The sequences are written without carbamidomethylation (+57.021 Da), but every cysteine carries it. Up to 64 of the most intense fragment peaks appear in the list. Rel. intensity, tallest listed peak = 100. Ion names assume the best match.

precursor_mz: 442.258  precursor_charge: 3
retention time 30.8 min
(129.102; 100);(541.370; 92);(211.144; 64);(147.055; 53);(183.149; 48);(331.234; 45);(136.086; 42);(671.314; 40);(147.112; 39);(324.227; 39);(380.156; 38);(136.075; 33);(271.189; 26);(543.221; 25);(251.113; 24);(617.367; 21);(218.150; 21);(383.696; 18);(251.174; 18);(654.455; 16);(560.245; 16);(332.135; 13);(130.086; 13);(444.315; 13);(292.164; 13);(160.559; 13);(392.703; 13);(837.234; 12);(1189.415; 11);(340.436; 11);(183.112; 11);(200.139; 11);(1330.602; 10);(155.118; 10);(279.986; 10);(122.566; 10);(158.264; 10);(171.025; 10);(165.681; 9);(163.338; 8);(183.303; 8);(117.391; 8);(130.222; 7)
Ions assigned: 147.112 = y1 +K, 218.150 = y2 +A, 331.234 = y3 +I, 444.315 = y4 +I, 541.370 = y5 +P, 271.189 = y5^2, 654.455 = y6 +I, 251.113 = b2 +(+26)-HS, 380.156 = b3 +E, 543.221 = b4 +Y, 671.314 = b5 +K, 392.703 = b6^2 +I, 129.102 = y1-H2O, 130.086 = y1-NH3, 200.139 = y2-H2O, 383.696 = b6-H2O^2, 136.086 = a1, 183.149 = int IP-CO, 211.144 = int IP, 292.164 = int YK, 324.227 = int IPI, 136.075 = Imm-Y
Putative peptide: (+26)-HSEYKIPIIAK
Estimated confidence: fair
Not ruled out: nothing close

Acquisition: The sample was taken from Flavobacterium johnsoniae UW101. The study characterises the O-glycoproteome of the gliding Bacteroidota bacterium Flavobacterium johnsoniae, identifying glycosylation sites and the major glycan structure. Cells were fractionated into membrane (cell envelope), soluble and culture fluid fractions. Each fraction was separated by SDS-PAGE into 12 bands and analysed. Sample conditions: strain: UW101; extract: SDS-PAGE gel bands, trypsin digest. Digestion of the proteins employed trypsin. Instrument used: Orbitrap Fusion Lumos.